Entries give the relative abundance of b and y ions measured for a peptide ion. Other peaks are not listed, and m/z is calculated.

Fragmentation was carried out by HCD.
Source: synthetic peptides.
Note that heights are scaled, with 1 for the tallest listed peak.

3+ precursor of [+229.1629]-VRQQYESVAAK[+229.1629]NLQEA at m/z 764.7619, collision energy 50
1) 243.1735 = 0.48 (b2^2+)
2) 307.2028 = 0.37 (b3^2+)
3) 329.2386 = 1.00 (b1)
4) 371.2321 = 0.36 (b4^2+)
5) 452.7637 = 0.15 (b5^2+)
6) 485.3397 = 0.50 (b2)
7) 517.2850 = 0.50 (b6^2+)
8) 560.8011 = 0.46 (b7^2+)
9) 610.3353 = 0.16 (b8^2+)
10) 613.3983 = 0.40 (b3)
11) 645.8538 = 0.10 (b9^2+)
12) 741.4569 = 0.10 (b4)
13) 904.5202 = 0.07 (b5)
14) 1033.5629 = 0.16 (b6)
15) 1120.5948 = 0.10 (b7)
16) 1219.6632 = 0.06 (b8)
17) 1290.7003 = 0.04 (b9)
18) 1361.7374 = 0.05 (b10)

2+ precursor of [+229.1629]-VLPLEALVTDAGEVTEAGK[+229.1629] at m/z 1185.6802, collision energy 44
1) 329.2386 = 1.00 (b1)
2) 376.2757 = 0.11 (y1)
3) 433.2972 = 0.20 (y2)
4) 442.3227 = 0.59 (b2)
5) 504.3343 = 0.20 (y3)
6) 539.3754 = 0.05 (b3)
7) 633.3769 = 0.08 (y4)
8) 652.4595 = 0.10 (b4)
9) 734.4246 = 0.11 (y5)
10) 781.5021 = 0.23 (b5)
11) 833.4930 = 0.06 (y6)
12) 852.5392 = 0.19 (b6)
13) 962.5356 = 0.01 (y7)
14) 965.6233 = 0.07 (b7)
15) 1019.5571 = 0.05 (y8)
16) 1064.6917 = 0.03 (b8)
17) 1090.5941 = 0.07 (y9)
18) 1205.6211 = 0.02 (y10)
19) 1280.7664 = 0.01 (b10)
20) 1306.6688 = 0.03 (y11)
21) 1405.7372 = 0.02 (y12)

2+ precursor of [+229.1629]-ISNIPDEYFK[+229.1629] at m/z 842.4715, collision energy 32
1) 343.2543 = 0.38 (b1)
2) 376.2757 = 0.32 (y1)
3) 430.2863 = 0.18 (b2)
4) 514.2686 = 0.02 (y6^2+)
5) 523.3442 = 0.22 (y2)
6) 544.3292 = 0.81 (b3)
7) 657.4133 = 0.68 (b4)
8) 686.4075 = 0.19 (y3)
9) 754.4661 = 0.01 (b5)
10) 815.4501 = 0.37 (y4)
11) 869.4930 = 0.23 (b6)
12) 930.4770 = 0.06 (y5)
13) 998.5356 = 0.11 (b7)
14) 1027.5298 = 1.00 (y6)
15) 1140.6139 = 0.09 (y7)
16) 1161.5989 = 0.06 (b8)
17) 1254.6567 = 0.06 (y8)
18) 1308.6674 = 0.04 (b9)
19) 1341.6888 = 0.22 (y9)

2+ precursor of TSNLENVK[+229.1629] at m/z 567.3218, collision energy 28
1) 189.0870 = 0.05 (b2)
2) 303.1299 = 0.26 (b3)
3) 359.7185 = 0.03 (y4^2+)
4) 376.2757 = 1.00 (y1)
5) 416.2140 = 0.20 (b4)
6) 416.2605 = 0.02 (y5^2+)
7) 473.2820 = 0.08 (y6^2+)
8) 475.3441 = 0.38 (y2)
9) 545.2566 = 0.09 (b5)
10) 589.3871 = 0.82 (y3)
11) 659.2995 = 0.04 (b6)
12) 718.4297 = 0.79 (y4)
13) 758.3679 = 0.10 (b7)
14) 831.5137 = 0.18 (y5)